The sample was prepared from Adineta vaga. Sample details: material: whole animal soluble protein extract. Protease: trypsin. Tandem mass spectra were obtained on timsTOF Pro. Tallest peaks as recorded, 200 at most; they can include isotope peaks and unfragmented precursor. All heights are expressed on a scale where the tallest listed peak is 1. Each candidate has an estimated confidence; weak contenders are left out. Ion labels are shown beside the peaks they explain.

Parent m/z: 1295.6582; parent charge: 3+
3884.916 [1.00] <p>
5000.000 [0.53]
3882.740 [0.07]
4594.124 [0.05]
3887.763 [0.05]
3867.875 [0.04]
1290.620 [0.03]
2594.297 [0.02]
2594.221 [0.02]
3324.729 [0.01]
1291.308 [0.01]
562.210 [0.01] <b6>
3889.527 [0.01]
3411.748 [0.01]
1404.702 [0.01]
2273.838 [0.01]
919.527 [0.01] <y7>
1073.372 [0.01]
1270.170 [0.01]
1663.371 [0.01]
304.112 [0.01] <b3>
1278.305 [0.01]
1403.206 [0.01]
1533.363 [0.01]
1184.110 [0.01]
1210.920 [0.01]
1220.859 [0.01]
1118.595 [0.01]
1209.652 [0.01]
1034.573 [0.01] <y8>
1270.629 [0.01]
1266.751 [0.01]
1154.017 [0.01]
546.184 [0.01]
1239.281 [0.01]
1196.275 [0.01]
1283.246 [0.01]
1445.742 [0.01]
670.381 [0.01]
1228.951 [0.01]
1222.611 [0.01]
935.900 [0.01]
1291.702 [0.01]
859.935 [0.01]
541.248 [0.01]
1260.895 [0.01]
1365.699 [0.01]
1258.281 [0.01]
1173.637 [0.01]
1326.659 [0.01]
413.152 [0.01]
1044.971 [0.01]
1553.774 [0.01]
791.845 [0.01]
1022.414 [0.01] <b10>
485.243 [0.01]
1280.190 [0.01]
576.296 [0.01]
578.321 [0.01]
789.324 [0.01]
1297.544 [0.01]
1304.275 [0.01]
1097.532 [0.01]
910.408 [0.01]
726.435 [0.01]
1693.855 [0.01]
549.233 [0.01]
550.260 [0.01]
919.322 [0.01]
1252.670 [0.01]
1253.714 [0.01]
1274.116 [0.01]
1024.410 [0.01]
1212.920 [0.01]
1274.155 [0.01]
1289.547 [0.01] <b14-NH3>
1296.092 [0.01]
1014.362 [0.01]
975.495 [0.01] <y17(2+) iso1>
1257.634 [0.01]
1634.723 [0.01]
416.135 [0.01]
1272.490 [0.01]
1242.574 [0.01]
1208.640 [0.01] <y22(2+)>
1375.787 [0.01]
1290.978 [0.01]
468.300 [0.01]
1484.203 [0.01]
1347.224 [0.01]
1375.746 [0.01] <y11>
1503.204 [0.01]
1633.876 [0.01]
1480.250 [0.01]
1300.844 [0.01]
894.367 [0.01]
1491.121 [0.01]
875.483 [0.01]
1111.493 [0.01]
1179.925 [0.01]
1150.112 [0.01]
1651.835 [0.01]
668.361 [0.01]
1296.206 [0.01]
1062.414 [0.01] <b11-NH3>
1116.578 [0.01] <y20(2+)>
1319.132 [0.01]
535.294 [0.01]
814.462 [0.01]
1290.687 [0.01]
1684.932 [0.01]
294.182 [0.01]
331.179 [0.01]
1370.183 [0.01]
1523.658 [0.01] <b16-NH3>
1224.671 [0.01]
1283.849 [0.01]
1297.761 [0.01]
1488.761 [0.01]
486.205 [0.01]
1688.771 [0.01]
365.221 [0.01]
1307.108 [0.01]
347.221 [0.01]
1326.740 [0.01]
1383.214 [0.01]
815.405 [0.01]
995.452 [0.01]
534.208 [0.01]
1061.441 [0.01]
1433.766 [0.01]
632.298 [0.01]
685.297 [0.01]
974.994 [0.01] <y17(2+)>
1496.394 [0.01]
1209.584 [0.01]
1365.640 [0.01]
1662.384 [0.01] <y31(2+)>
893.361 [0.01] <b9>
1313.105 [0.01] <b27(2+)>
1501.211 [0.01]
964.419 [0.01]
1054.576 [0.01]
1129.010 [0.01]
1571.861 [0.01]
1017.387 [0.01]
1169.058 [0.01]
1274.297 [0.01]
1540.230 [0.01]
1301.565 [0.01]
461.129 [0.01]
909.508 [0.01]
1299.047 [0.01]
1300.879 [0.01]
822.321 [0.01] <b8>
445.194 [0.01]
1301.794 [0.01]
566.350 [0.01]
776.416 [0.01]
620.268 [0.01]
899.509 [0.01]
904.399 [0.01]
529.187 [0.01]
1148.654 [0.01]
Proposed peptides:
1. DSTGNSPYAEGGGLYALGLIHANHGGDIIDYLINQLR (prob. 0.60)
2. SALVELTAAESETQLNFSQLVQIC[+57.0215]INTLHLENAMP (prob. 0.10)
Different peptides fit this precursor.